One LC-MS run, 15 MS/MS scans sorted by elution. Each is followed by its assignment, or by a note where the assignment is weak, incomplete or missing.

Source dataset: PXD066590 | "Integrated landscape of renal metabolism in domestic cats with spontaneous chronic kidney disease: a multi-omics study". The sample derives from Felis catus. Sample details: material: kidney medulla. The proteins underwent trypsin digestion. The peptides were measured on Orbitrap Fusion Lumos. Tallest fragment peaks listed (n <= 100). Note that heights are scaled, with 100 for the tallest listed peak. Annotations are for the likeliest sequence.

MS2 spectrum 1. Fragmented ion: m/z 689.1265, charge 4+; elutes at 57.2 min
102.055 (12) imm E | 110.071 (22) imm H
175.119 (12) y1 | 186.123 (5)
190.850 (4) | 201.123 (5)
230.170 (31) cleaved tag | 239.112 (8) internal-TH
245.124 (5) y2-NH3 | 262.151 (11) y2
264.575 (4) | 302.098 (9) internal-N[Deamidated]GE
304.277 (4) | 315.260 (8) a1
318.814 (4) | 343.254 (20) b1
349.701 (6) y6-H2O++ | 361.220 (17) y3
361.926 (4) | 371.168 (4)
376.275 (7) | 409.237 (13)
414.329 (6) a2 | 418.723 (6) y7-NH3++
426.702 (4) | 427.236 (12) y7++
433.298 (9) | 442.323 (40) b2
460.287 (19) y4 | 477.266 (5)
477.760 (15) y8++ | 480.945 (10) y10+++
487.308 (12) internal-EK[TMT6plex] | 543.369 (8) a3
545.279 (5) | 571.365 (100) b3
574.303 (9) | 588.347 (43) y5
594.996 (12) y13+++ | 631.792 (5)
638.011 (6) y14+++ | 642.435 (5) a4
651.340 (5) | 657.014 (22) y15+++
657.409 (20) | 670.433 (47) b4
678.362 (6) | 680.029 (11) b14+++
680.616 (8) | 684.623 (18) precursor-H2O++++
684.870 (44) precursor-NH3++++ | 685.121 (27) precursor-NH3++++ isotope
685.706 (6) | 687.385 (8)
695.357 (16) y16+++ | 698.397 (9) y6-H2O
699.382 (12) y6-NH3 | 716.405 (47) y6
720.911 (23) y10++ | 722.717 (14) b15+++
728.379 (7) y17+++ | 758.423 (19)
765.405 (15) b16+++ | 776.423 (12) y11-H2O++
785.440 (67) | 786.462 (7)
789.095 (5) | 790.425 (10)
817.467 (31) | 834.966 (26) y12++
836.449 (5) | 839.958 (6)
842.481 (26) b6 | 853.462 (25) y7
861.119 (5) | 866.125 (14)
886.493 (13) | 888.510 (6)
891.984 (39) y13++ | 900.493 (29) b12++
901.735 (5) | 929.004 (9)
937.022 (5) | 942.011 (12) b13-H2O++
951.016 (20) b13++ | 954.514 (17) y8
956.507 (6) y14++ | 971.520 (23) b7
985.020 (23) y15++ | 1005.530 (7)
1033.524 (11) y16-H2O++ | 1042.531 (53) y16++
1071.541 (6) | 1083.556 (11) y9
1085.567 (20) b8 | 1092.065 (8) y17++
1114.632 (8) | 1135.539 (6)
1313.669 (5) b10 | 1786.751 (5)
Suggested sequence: [TMT6plex]-LVEVN[Deamidated]GENVEK[TMT6plex]ETHQQVVSR, firm
Bond coverage: 18 of 19; Protein: Na(+)/H(+) exchange regulatory cofactor NHE-RF (SLC9A3R1, A0ABI8AF27)

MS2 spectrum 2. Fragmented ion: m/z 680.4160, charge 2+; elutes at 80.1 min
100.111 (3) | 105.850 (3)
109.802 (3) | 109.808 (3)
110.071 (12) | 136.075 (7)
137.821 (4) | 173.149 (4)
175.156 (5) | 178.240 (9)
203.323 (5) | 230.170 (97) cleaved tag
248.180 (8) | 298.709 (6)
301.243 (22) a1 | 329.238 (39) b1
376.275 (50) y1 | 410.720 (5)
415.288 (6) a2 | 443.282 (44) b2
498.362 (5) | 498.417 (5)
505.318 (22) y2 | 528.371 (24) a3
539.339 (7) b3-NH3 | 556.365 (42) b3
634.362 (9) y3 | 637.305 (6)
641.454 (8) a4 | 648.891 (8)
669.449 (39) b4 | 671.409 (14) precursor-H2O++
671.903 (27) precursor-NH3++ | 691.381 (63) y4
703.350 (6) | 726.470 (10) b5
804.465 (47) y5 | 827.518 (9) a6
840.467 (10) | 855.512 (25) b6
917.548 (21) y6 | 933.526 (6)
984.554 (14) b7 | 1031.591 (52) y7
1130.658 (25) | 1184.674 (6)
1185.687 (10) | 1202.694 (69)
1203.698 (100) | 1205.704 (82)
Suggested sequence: [TMT6plex]-VNLLGEEK[TMT6plex], firm
Bond coverage: 7 of 7; Protein: Receptor expression-enhancing protein (REEP5, A0ABI7Z4J3)

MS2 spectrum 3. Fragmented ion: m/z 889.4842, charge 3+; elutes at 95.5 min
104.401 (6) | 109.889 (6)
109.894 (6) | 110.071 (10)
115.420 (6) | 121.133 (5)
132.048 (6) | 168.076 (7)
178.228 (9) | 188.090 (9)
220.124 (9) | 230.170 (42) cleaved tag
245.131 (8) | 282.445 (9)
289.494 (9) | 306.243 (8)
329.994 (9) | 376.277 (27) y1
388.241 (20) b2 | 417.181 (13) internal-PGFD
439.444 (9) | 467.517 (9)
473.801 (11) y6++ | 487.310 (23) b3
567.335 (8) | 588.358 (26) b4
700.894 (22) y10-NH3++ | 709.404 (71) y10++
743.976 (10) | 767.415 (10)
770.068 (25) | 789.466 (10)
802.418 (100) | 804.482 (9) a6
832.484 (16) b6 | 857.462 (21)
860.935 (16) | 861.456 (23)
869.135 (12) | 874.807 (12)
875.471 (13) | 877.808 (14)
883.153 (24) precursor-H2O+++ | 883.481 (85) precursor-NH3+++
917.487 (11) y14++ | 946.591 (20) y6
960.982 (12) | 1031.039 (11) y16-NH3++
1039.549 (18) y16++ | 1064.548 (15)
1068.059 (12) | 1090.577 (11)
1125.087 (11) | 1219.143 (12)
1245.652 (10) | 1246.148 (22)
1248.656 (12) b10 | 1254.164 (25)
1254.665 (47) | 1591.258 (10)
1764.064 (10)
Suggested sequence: [TMT6plex]-GTVTPFPGFDERADAETLRK[TMT6plex] isolated at M+1, good
Bond coverage: 7 of 19; Protein: Annexin (ANXA5, A0ABI7XV86)

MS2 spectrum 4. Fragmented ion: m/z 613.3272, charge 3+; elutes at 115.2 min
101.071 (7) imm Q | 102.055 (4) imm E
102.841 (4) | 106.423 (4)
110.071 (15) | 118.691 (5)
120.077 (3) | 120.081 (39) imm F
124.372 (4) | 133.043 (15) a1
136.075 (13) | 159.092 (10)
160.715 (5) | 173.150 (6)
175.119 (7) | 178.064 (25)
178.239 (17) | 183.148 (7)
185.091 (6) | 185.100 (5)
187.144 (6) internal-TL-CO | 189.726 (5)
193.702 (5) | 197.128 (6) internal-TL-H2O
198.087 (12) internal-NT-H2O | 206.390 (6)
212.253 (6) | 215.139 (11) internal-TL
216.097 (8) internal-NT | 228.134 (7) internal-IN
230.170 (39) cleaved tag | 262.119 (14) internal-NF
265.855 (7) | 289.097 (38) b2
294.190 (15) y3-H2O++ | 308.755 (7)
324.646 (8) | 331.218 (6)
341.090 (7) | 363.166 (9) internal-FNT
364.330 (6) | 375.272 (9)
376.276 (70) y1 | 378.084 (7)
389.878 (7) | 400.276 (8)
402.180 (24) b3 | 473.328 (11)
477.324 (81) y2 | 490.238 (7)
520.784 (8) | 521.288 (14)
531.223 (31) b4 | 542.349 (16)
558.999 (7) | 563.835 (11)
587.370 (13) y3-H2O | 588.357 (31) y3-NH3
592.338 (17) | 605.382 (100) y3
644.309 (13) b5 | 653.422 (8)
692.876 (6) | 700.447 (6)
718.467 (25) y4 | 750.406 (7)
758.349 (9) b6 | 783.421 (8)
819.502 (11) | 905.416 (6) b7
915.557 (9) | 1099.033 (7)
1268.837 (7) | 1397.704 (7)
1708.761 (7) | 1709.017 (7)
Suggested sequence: C[Carbamidomethyl]QLEINFNTLQTK[TMT6plex], firm
Bond coverage: 10 of 12

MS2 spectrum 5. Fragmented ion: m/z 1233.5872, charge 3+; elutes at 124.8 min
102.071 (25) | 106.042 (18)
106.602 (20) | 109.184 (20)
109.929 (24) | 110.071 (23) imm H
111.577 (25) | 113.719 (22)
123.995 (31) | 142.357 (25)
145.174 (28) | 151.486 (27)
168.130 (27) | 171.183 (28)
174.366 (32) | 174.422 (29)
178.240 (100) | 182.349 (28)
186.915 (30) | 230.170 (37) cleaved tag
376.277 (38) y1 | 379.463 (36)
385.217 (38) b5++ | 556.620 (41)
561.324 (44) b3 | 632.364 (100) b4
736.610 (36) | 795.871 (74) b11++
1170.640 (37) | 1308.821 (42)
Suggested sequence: [TMT6plex]-MTVAHMWFDNQIHEADTTENQSGVSFDK[TMT6plex] isolated at M+2, tentative

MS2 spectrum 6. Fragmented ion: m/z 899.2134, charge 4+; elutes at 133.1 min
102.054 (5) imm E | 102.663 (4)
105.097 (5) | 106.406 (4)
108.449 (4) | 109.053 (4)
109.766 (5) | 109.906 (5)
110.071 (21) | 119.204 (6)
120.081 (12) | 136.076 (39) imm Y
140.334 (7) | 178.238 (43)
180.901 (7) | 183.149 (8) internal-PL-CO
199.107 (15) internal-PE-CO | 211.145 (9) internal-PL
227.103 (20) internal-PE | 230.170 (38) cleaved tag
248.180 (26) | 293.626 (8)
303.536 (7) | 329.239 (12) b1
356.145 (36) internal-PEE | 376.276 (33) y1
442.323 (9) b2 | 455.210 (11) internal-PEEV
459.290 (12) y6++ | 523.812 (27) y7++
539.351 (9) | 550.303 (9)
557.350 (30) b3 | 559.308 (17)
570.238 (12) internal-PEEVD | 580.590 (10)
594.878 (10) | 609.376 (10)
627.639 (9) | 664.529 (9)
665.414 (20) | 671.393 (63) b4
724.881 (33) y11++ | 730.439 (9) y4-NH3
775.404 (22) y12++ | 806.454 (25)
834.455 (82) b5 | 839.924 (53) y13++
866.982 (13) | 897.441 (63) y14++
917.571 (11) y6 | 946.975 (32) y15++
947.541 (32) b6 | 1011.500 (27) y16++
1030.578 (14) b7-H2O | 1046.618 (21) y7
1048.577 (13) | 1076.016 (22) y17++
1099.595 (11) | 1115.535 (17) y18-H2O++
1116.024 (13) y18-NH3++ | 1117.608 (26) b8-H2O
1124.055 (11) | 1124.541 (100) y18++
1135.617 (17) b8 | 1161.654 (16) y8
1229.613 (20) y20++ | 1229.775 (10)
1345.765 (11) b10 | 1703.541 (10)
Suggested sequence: [TMT6plex]-VLDNYLTSPLPEEVDETSAEDEGISQRK[TMT6plex] isolated at M+1, firm
Bond coverage: 19 of 27; Protein: Chloride intracellular channel protein (CLIC1, A0ABI7Y7D5)

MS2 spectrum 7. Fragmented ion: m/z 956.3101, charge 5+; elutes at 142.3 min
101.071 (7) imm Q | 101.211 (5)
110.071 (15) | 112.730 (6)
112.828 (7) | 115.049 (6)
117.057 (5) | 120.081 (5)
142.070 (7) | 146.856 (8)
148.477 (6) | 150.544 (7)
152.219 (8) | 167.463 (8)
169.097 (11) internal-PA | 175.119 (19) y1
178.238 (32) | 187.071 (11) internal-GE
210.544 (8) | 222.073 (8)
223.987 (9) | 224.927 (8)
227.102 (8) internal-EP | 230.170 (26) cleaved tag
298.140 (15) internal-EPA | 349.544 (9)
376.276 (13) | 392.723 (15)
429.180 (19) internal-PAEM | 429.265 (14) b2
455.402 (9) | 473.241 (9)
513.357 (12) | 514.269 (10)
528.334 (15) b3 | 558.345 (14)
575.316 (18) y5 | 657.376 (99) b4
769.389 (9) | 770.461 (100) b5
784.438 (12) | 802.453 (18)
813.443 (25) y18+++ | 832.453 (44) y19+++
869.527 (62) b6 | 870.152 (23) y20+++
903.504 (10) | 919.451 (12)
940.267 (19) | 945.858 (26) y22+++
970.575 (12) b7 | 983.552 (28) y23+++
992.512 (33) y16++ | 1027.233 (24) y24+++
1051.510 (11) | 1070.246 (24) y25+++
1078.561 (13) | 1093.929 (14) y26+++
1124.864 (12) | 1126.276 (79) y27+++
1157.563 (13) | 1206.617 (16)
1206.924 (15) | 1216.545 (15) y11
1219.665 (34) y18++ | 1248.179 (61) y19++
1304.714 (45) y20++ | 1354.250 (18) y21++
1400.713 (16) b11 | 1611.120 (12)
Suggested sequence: [TMT6plex]-AQVEIVTDGEEPAEMIQVLGPK[TMT6plex]PALK[TMT6plex]EGNPEEDLTADR isolated at M+1, firm
Bond coverage: 20 of 37; Protein: Gelsolin-like domain-containing protein (CAPG, A0ABI7W0S4)

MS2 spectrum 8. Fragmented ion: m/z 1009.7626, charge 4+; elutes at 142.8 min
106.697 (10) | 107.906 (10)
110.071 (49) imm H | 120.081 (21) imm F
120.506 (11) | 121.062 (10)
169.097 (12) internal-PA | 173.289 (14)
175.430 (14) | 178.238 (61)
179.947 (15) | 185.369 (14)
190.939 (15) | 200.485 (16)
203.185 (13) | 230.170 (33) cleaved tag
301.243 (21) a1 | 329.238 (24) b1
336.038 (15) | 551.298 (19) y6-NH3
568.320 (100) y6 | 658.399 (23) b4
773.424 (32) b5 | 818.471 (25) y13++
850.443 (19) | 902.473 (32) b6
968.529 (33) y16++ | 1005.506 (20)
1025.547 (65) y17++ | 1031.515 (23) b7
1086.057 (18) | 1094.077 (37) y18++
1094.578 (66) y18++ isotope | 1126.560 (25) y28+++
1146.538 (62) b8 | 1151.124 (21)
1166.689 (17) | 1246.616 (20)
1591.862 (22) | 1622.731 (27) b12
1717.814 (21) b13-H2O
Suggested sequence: [TMT6plex]-VLSEDEEDVDFDIIHNANDTFTVK[TMT6plex]YVPPAAGR isolated at M+1, tentative; [TMT6plex]-VLSEDEEDVDFDIIHN[Deamidated]ANDTFTVK[TMT6plex]YVPPAAGR, tentative
Protein: Calponin-homology (CH) domain-containing protein (FLNB, A0ABI7YC43)

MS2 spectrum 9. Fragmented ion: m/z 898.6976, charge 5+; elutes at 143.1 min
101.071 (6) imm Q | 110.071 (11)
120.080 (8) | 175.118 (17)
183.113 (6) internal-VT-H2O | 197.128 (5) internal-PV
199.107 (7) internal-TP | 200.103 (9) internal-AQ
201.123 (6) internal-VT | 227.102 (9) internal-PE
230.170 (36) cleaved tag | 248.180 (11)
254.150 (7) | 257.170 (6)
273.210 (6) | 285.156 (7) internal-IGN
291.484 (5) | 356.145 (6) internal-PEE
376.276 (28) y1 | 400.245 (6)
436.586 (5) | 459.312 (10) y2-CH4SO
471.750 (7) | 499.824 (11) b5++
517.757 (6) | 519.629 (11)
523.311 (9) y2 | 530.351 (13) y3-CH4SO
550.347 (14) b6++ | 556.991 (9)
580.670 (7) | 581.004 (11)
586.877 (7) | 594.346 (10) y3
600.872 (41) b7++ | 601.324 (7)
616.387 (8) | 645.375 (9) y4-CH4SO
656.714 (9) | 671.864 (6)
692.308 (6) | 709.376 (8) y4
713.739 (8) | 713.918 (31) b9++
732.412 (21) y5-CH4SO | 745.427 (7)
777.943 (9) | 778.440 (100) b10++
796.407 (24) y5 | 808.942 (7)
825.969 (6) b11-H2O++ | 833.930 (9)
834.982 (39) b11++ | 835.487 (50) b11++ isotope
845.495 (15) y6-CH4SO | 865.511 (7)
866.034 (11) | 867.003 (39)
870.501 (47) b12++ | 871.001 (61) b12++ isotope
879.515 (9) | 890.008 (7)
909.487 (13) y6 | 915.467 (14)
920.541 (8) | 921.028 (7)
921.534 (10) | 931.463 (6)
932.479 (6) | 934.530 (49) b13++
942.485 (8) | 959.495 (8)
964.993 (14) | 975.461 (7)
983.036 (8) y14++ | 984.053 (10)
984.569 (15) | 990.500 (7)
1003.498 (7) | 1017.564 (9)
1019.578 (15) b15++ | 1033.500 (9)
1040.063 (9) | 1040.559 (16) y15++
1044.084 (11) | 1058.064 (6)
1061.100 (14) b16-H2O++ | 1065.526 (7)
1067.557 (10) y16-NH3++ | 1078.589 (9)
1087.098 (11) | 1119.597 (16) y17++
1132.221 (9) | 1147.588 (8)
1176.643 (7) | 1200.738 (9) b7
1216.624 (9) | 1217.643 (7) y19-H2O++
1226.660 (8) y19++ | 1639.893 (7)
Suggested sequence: [TMT6plex]-QSK[TMT6plex]PVTTPEEIAQVATISAN[Deamidated]GDK[TMT6plex]EIGNIISDAM[Oxidation]K[TMT6plex], good
Bond coverage: 18 of 33; Protein: 60 kDa heat shock protein, mitochondrial (A0ABI7YC12)

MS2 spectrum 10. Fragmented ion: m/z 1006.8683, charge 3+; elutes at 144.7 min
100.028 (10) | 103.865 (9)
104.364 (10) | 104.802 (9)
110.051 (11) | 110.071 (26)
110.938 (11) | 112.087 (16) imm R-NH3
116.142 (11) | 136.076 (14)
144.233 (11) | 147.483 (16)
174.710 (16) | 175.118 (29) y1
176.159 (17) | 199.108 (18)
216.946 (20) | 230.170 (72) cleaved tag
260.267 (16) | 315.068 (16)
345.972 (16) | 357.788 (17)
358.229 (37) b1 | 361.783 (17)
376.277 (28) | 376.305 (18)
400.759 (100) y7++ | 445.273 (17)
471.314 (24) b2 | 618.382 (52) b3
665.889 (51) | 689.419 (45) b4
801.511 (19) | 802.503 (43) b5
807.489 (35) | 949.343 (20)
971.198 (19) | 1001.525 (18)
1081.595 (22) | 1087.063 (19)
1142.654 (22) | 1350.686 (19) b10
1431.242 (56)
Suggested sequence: [TMT6plex]-QLFALSC[Carbamidomethyl]TAEEQGVLPEDLSGVIRR isolated at M+1, good
Bond coverage: 8 of 24; Protein: Guanine nucleotide-binding protein G(i) subunit alpha-2 (GNAI2, A0ABI8ARD0)

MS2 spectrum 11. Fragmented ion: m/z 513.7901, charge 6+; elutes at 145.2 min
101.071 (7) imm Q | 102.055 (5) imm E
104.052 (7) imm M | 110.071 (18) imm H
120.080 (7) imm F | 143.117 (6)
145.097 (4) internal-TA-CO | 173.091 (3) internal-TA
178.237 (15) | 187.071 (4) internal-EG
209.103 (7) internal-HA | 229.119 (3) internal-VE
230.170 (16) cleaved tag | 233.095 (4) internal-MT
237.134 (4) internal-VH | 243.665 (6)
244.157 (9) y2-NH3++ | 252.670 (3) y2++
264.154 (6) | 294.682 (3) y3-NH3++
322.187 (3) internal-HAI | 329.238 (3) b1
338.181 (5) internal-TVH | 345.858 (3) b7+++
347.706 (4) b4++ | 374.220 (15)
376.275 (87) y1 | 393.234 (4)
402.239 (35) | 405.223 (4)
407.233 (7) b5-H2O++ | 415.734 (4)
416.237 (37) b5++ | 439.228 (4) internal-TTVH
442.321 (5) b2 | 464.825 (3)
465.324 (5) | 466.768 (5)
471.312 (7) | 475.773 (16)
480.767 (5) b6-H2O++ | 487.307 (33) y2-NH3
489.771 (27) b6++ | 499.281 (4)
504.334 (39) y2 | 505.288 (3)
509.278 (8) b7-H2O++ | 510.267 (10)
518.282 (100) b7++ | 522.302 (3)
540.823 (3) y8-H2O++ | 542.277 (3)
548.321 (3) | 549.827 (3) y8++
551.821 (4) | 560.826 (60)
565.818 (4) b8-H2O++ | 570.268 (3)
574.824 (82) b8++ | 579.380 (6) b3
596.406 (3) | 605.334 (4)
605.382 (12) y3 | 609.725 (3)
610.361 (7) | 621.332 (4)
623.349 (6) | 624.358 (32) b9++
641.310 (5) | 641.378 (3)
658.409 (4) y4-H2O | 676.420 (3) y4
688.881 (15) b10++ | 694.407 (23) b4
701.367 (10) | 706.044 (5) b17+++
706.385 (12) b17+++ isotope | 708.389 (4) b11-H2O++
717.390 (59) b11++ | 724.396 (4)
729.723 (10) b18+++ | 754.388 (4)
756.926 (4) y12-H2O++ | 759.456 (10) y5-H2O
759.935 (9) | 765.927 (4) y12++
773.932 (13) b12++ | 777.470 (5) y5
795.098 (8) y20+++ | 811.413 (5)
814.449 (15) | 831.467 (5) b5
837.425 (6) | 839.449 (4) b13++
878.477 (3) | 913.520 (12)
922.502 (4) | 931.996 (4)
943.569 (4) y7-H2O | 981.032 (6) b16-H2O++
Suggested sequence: [TMT6plex]-VIHDHFGIVEGLMTTVHAITATQK[TMT6plex] isolated at M+1, firm
Bond coverage: 21 of 23; Protein: Glyceraldehyde-3-phosphate dehydrogenase (GAPDH, Q9N2D5)

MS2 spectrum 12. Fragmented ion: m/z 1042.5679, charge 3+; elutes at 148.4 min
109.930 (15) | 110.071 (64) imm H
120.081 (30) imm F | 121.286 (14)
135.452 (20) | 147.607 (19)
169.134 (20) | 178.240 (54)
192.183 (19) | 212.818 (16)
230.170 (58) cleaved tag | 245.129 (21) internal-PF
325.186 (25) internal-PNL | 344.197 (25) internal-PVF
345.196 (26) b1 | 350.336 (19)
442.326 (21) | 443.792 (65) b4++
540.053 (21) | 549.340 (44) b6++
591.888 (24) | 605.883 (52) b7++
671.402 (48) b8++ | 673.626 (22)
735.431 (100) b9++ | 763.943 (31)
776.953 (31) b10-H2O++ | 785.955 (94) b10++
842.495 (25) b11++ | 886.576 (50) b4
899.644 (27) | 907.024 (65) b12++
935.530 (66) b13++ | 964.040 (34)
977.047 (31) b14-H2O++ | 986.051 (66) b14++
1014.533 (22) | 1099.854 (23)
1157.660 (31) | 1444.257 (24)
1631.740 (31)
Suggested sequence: [TMT6plex]-DAIK[TMT6plex]PNLMQTLEGTPVFVHAGPFAN, firm
Bond coverage: 11 of 24

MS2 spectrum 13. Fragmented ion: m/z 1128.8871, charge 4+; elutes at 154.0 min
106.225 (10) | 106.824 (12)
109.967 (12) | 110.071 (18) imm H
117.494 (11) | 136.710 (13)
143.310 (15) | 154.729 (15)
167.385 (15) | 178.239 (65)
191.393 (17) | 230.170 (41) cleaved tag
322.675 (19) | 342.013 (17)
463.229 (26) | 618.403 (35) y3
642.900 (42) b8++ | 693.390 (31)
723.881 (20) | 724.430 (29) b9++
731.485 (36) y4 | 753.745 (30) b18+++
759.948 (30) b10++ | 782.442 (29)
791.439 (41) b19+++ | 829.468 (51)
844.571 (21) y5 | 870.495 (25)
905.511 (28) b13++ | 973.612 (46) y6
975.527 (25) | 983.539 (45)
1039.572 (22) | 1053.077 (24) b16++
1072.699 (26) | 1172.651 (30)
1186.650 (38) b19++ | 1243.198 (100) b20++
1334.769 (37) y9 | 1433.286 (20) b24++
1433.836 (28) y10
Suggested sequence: [TMT6plex]-AK[TMT6plex]LTISPDYAYGATGHPGIIPPN[Deamidated]ATLVFDVELLK[TMT6plex]LE, good
Bond coverage: 15 of 35

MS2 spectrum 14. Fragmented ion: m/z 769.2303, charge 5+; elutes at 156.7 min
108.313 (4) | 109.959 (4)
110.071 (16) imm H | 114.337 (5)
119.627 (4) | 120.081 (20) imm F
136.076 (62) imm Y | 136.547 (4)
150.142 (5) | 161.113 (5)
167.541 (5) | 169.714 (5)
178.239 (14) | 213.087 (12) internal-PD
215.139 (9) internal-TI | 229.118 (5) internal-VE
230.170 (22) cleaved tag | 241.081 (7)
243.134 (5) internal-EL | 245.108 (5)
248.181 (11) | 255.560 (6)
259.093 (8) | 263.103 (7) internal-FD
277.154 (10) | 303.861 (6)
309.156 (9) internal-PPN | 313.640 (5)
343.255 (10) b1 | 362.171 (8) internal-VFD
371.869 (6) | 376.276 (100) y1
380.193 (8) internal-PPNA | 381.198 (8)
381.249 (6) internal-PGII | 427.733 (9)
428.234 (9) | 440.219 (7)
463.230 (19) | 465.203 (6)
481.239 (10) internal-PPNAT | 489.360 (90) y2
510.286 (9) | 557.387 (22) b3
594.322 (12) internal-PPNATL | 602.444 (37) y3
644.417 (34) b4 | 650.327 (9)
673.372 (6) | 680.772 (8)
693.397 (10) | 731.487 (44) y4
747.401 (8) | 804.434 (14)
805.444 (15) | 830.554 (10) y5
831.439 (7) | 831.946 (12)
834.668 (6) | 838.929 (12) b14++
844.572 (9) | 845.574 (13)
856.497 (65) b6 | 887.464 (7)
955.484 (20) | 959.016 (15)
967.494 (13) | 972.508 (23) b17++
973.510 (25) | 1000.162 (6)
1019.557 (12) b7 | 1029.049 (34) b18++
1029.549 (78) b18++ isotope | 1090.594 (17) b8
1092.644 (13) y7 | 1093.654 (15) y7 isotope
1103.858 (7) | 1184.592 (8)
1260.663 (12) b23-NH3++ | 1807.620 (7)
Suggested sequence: [TMT6plex]-LTISPDYAYGATGHPGIIPPNATLVFDVELLK[TMT6plex] isolated at M+1, firm
Bond coverage: 15 of 31

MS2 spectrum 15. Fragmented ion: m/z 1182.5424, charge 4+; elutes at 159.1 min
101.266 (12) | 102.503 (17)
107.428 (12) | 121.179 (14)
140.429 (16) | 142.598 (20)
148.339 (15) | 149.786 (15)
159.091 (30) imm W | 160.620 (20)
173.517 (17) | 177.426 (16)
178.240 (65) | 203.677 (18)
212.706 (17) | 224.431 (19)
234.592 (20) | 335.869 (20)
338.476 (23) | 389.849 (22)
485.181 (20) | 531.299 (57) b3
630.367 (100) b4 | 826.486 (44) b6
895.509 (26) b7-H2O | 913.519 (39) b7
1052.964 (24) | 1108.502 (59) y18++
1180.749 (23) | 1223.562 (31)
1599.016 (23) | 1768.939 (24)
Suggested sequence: [TMT6plex]-ATEVPVSWESFNN[Deamidated]GDC[Carbamidomethyl]FILDLGNDIYQWC[Carbamidomethyl]GSNSNRFER, speculative; [TMT6plex]-ATEVPVSWESFNNGDC[Carbamidomethyl]FILDLGNDIYQWC[Carbamidomethyl]GSNSNRFER isolated at M+1, speculative; [TMT6plex]-ATEVPVSWESFN[Deamidated]NGDC[Carbamidomethyl]FILDLGNDIYQWC[Carbamidomethyl]GSNSNRFER, speculative